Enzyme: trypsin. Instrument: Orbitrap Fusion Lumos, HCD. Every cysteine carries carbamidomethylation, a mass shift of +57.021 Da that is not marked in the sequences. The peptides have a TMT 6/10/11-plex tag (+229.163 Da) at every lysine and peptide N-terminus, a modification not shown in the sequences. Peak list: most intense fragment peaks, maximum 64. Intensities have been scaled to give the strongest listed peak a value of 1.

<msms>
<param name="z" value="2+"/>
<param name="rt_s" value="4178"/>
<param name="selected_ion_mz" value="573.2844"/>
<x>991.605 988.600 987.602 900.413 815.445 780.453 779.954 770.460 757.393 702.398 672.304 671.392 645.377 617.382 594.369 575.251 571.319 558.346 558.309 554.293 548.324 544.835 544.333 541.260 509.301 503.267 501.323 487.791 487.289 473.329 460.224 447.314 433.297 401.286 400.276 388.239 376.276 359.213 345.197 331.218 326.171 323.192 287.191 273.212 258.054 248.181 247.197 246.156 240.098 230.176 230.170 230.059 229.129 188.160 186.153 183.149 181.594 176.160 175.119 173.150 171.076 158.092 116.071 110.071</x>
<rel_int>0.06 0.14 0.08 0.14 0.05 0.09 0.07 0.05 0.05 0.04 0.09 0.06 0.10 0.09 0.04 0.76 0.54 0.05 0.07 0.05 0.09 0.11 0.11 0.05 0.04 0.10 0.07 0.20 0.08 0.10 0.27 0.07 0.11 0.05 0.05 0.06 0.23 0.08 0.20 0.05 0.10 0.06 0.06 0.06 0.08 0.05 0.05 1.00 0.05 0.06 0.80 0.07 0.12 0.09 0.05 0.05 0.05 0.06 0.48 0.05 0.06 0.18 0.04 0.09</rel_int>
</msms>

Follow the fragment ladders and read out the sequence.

The precursor ion (m/z 573.2844, charge 2+) has a neutral mass of 1144.554 Da.

Reading the y ions from the C-terminus, with water plus a proton (19.018) as the start:
y1 175.119: +156.101 = R
y2 246.156: +71.037 = A
y 571.319: +325.163 = a gap that this step does not resolve
Difference between MH+ and the last y ion: 574.24 = a gap that this step does not resolve

b series, N-terminal residue first, counted from a proton (1.007):
b1 345.197: +344.190 = D with the terminal +229.16
b2 460.224: +115.027 = D
b3 575.251: +115.027 = D
b4 672.304: +97.053 = P
b6 900.413: +228.109 = maybe D + L/I, or E + V, or M + P; order not shown
Last b -> MH+ - H2O (whole peptide): 227.14 = maybe A + R, or L/I + N, or Q + V; order not shown

What the steps support is DDDP[228.109 Da]AR; they leave the rest open.

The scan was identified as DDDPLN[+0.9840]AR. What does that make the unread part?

228.109: LN[+0.9840], 228.111 by calculation
Its calculated mass is 1144.556 Da, and the precursor gives 1144.554.

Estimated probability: 99%
Interpreted peaks:
  175.119 y(1) +R
  246.156 y(2) +A
  571.319 y(5) +PLN[+0.9840]
  345.197 b(1) +D
  460.224 b(2) +D
  575.251 b(3) +D
  672.304 b(4) +P
  900.413 b(6) +LN[+0.9840]
  158.092 y(1)-NH3
  229.129 y(2)-NH3
  554.293 y(5)-NH3
  326.171 internal-DPL
  230.170 cleaved tag